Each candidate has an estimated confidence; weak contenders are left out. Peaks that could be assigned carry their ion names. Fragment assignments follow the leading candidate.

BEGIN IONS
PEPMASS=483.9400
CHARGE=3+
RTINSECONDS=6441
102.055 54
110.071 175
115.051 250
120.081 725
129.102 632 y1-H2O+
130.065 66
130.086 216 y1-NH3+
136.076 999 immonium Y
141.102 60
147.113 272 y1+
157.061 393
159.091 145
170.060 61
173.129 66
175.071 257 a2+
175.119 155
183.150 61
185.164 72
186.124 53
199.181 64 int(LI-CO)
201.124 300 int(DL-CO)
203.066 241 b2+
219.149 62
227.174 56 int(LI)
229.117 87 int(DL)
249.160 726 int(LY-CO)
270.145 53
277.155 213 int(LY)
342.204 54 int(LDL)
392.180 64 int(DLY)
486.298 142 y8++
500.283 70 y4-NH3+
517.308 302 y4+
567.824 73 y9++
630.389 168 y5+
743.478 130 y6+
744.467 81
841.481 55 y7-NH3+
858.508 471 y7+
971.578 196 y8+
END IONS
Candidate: SDLYLDLINQKK
Assignment confidence: high, 90%
PTMs: none; Chemical formula: C65H108N16O21; Calculated monoisotopic mass: 1448.7875 Da; Precursor mass error: +7.4 ppm; Backbone bonds with an ion: 8 of 11; Protein match: Regulator of G-protein signaling 3 (RGS3, P49796); Species: Homo sapiens; Observed mass: 1448.798 Da; Order not shown by the fragments: S1-D2, N9-K11

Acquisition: The sample was obtained from Homo sapiens. Sample details: material: peripheral blood mononuclear cells; treatment: inflammatory stimulation plus dexamethasone; extract: cytoplasmic proteins. Protein cleavage by trypsin. The fragmentation method was HCD.